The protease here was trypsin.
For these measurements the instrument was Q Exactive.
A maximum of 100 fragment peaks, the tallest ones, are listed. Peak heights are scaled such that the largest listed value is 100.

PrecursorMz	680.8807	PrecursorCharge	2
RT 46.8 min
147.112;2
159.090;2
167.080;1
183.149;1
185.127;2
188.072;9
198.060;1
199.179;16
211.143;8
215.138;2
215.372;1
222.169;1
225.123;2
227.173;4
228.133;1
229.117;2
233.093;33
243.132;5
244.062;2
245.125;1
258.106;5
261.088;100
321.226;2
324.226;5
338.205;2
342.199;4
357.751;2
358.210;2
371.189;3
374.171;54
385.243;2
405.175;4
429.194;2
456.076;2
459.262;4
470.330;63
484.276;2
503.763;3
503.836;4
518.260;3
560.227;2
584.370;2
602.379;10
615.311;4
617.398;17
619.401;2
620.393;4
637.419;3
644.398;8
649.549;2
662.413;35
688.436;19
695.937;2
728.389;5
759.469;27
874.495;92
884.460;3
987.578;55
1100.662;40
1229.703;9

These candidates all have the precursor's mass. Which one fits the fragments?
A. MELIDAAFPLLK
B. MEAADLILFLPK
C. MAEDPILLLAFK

Answer A: MELIDAAFPLLK.

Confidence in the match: 99%
What each peak is:
* 147.112 = y1+
* 470.330 = y4+
* 617.398 = y5+
* 688.436 = y6+
* 759.469 = y7+
* 874.495 = y8+
* 987.578 = y9+
* 1100.662 = y10+
* 1229.703 = y11+
* 261.088 = b2+
* 374.171 = b3+
* 233.093 = a2+
* 183.149 = PL-CO internal
* 199.179 = LI-CO internal
* 211.143 = PL internal
* 215.138 = EL-CO internal
* 225.123 = EL-H2O internal
* 227.173 = LI internal
* 229.117 = ID internal
* 243.132 = EL internal
* 245.125 = FP internal
* 258.106 = DAA internal
* 324.226 = PLL internal
* 342.199 = LID internal
* 358.210 = FPL internal
* 371.189 = IDAA internal
* 405.175 = DAAF internal